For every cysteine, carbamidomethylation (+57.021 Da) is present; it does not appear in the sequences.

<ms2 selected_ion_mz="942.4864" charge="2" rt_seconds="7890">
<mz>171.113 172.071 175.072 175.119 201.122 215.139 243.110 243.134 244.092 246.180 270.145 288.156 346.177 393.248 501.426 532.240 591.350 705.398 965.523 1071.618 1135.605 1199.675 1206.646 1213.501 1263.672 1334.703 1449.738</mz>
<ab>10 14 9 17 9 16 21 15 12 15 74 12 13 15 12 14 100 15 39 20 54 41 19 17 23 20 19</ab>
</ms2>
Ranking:
#1 SSIFDAGAGIM(+15.99)LNPTFVK (99%)
PTMs: oxidation on M11
Molecular formula: C85H134N20O26S
Calculated mass: 1882.9499 Da
Matched intensity: 82%
Backbone bonds with an ion: 12 of 17
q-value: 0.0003
Observed mass: 1882.958 Da
Order not shown by the fragments: G9-I10, M11-L12, P14-T15, V17-K18
Peak annotations:
  171.113 int GI
  175.072 b2
  201.122 int SI
  244.092 int DAG
  246.180 y2
  270.145 b3-H2O
  288.156 b3
  346.177 int PTF
  393.248 y3
  532.240 b5-H2O
  591.350 y5
  705.398 y6
  965.523 y8
  1071.618 y10-CH4SO
  1135.605 y10
  1199.675 y12-CH4SO
  1206.646 y11
  1263.672 y12
  1334.703 y13
  1449.738 y14

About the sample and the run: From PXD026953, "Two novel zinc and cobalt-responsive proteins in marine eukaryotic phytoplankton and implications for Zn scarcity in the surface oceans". The proteins were cleaved with trypsin. The instrument in this experiment was Q Exactive.